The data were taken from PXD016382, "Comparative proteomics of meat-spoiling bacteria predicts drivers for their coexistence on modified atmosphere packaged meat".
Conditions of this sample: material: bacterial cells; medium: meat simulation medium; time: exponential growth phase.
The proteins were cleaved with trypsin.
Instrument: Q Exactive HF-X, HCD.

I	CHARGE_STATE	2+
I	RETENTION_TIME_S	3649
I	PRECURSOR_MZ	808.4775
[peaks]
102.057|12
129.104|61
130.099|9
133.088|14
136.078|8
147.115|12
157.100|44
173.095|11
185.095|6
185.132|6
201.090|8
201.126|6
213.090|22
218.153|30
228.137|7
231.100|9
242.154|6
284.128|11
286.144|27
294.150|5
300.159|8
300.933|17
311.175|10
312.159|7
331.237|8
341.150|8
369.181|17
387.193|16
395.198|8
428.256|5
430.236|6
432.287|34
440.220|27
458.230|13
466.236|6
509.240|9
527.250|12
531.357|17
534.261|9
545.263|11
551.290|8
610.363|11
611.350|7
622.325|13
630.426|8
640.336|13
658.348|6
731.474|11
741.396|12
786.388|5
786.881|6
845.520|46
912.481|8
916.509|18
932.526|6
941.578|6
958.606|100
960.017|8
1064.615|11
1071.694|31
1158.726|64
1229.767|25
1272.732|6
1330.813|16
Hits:
* GVETASIINTVVTIAK (secure)
PTMs: none
Calculated monoisotopic mass: 1614.9192 Da
Organism: Carnobacterium divergens
Order not fixed by the main ion series: G1-V2
Fragment matches: 102.057 imm E, 129.104 a2, 147.115 y1, 157.100 b2, 173.095 TA internal, 185.132 IA internal, 201.126 y2-NH3, 213.090 ET-H2O internal, 218.153 y2, 228.137 IN internal, 231.100 ET internal, 286.144 b3, 331.237 y3, 369.181 b4-H2O, 387.193 b4, 428.256 SIIN internal, 430.236 a5, 432.287 y4, 440.220 b5-H2O, 458.230 b5, 527.250 b6-H2O, 531.357 y5, 545.263 b6, 630.426 y6, 640.336 b7-H2O, 658.348 b7, 731.474 y7, 845.520 y8, 941.578 y9-NH3, 958.606 y9, 1071.694 y10, 1158.726 y11, 1229.767 y12, 1330.813 y13